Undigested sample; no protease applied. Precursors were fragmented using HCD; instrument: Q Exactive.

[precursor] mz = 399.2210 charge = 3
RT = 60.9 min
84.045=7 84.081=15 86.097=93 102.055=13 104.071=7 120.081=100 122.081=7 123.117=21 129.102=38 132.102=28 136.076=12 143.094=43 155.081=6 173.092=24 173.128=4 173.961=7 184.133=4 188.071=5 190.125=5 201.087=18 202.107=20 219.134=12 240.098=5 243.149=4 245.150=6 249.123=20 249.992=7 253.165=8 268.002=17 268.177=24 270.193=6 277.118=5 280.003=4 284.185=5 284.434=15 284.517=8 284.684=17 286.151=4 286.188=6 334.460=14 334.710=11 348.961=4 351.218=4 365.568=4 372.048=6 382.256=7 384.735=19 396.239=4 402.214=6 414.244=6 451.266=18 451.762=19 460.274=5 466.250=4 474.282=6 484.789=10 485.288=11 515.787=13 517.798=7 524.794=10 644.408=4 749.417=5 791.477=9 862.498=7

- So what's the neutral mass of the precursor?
  A neutral mass of 1194.641 Da follows from (m/z − 1.00728) × 3.

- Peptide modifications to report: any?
  None to report.

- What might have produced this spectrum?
  FEQFLREKV
ID confidence: 98%

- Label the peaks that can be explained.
  644.408: y5; 791.477: y6; 396.239: y6^2; 460.274: y7^2; 524.794: y8^2; 277.118: b2; 451.266: y7-H2O^2; 451.762: y7-NH3^2; 515.787: y8-H2O^2; 402.214: b6-H2O^2; 249.123: a2; 414.244: internal REK; 84.045: immonium E-H2O; 84.081: immonium K-NH3; 86.097: immonium L/I; 102.055: immonium E; 120.081: immonium F